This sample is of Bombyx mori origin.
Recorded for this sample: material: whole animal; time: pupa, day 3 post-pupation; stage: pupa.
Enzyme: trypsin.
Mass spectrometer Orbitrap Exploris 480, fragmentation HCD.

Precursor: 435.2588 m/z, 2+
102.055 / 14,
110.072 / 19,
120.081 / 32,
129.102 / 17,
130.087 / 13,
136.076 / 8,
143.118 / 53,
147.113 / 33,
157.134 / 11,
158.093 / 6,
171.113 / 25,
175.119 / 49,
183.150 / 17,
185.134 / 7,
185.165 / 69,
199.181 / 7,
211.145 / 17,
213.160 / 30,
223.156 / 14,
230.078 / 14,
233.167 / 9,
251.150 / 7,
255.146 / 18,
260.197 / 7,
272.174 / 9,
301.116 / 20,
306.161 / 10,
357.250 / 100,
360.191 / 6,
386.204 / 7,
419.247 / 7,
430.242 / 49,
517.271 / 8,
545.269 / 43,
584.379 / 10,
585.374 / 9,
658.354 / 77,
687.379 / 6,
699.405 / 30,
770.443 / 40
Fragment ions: 129.102 (y1-H2O), 130.087 (y1-NH3), 143.118 (a2), 147.113 (y1), 171.113 (b2), 260.197 (y2), 301.116 (ADN internal), 357.250 (y3), 584.379 (y5), 699.405 (y6), 770.443 (y7)
What it could be:
- VADNIPIK [99%]
Mods: none; Theoretical neutral mass: 868.5018 Da; Precursor error: +1.4 ppm; Matched intensity: 38%; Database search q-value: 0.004; Protein: Transferrin (692564, O97158); Measured neutral mass: 868.503 Da; Peptide ends: one end was not made by the enzyme; Order taken from the database: N4-I5